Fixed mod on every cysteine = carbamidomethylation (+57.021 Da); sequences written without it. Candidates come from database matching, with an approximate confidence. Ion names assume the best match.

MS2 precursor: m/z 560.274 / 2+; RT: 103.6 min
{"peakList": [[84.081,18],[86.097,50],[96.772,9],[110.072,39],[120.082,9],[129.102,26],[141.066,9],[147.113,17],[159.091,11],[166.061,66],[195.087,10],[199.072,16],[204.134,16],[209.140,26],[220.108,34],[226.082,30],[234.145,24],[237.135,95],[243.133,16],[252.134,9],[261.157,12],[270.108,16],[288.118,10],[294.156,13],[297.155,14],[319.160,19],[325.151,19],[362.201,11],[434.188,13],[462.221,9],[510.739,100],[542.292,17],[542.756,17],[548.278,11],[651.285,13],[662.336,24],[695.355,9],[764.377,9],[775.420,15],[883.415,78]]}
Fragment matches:
84.081 imm. K-17
110.072 imm. H
120.082 imm. F
129.102 y1-18
147.113 y1
159.091 imm. W
195.087 internal HG
209.140 a2
234.145 y2
237.135 b2
294.156 b3
362.201 y3
510.739 y8^2
548.278 y4
695.355 y5
883.415 y7
Rank 1: VHGMFWQSK
Confidence in the match: 0.99
Bonds covered: 8 of 8
Residues the ladder does not order: none

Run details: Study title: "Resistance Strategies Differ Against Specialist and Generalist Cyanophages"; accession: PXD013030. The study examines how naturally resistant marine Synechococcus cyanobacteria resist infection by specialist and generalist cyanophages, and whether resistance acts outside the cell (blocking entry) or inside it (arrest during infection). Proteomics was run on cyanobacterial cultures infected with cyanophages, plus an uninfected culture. The peptides come from proteins digested with trypsin. These are HCD spectra acquired on Q Exactive.